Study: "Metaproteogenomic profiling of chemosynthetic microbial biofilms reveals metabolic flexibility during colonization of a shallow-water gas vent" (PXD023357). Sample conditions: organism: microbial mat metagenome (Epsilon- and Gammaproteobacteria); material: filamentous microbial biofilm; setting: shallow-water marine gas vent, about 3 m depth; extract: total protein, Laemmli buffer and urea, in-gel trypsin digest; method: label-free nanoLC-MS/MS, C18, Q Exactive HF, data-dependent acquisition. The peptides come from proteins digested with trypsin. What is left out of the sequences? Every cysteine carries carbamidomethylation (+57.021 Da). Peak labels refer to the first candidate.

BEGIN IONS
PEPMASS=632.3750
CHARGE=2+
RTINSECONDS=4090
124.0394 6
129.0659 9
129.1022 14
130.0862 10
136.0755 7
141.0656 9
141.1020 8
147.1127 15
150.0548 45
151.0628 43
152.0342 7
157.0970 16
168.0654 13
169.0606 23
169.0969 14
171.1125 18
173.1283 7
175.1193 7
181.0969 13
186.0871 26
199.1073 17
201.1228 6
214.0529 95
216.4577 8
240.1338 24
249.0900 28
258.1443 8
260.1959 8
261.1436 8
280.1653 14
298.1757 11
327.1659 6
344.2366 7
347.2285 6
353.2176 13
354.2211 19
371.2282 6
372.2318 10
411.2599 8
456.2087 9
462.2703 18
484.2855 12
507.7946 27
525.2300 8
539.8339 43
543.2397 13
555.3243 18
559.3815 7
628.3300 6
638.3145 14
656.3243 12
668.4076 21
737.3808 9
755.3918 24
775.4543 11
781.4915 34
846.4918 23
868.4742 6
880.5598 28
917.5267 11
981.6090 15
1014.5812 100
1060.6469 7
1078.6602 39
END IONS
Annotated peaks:
129.1022: y1-H2O
130.0862: y1-NH3
147.1127: y1
169.0606: b2-NH3
186.0871: b2
280.1653: internal PTV-H2O
298.1757: internal PTV
327.1659: internal QPT
347.2285: y3
411.2599: internal PTVI
484.2855: y4
539.8339: y10++
555.3243: y5
668.4076: y6
781.4915: y7
880.5598: y8
917.5267: b9
981.6090: y9
1060.6469: y10-H2O
1078.6602: y10
Possible peptides:
  GQPTVILAHTVK | very strong
Mods: none; Molecular formula: C57H98N16O16; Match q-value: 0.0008; Residues whose order the peaks leave open: G1-Q2, T10-V11